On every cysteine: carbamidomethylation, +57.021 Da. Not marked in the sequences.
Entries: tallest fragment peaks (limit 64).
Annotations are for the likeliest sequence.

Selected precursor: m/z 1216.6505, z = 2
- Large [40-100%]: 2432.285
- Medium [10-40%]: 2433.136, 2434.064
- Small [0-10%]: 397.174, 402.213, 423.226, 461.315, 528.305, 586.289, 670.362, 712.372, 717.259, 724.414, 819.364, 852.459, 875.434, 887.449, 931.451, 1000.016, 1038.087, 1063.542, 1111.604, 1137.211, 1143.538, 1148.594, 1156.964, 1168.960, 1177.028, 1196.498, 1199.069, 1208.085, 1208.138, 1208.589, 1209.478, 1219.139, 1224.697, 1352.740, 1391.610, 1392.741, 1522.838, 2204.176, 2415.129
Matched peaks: b4-H2O (397.174) | y14-H2O(2+) (724.414) | y21(2+) (1038.087) | y11 (1111.604) | precursor-NH3(2+) (1208.138) | y12 (1224.697) | y13 (1352.740) | y15 (1522.838) | y22 (2204.176) | precursor (2432.285)
First choice: EVEGPTPTVGLQLSGLYSGSSLLK
How sure: good
Modifications: none | Elemental formula: C108H178N26O37 | Calculated mass: 2431.2846 Da | Matched intensity: 55% | Bond coverage: 6 of 23 | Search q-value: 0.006 | Protein match: Ig-like domain-containing protein (A0A673XIA4) | Residues: 183-206 | Order not shown by the fragments: E1-V2, G4-V9, G10-L11, S14-K24

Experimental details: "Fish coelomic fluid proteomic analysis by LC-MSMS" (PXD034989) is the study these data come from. Peptides were produced with trypsin as the protease. Spectrometer: timsTOF Pro.